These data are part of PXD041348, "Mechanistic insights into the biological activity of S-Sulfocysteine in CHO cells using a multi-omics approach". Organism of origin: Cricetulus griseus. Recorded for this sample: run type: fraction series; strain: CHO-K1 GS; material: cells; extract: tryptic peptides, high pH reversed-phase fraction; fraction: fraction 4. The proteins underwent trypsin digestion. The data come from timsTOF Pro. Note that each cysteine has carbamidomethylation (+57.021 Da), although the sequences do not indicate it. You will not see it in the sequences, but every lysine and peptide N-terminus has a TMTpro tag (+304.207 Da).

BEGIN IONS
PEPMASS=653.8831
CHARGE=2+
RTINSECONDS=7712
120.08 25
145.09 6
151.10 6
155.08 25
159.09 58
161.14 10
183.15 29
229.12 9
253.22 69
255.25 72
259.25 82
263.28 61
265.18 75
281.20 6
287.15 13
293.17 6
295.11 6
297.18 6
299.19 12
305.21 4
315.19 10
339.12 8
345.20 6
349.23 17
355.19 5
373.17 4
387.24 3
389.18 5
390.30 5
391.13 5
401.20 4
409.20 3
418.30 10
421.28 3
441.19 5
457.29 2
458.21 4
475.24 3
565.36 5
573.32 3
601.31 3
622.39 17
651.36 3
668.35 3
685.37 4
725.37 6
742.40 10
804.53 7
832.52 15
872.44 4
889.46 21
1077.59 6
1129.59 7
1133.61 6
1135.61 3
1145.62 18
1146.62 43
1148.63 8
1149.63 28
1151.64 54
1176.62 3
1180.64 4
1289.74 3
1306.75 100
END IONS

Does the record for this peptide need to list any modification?
None to report.

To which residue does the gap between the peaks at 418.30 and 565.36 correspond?
The gap equals 147.06 and corresponds to phenylalanine (F), which has a residue mass of 147.07.

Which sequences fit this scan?
  IFGPIWNR (prob. 0.99)

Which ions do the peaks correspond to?
120.08: F immonium, 159.09: W immonium, 305.21: intact tag, 390.30: a1, 418.30: b1, 458.21: y3-NH3, 475.24: y3, 565.36: b2, 622.39: b3, 668.35: y5-NH3, 685.37: y5, 725.37: y6-NH3, 742.40: y6, 804.53: a5, 832.52: b5, 872.44: y7-NH3, 889.46: y7, 1306.75: parent

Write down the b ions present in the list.
b1, b2, b3 and b5.

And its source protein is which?
Glucose-6-phosphate 1-dehydrogenase (G6PD, O55044), residues 220 to 227; it is shared, with other genes numbering 2.

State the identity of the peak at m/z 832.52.
m/z: 832.52 | Ion: b5 | Description: the first 5 residues (IFGPI), charge 1+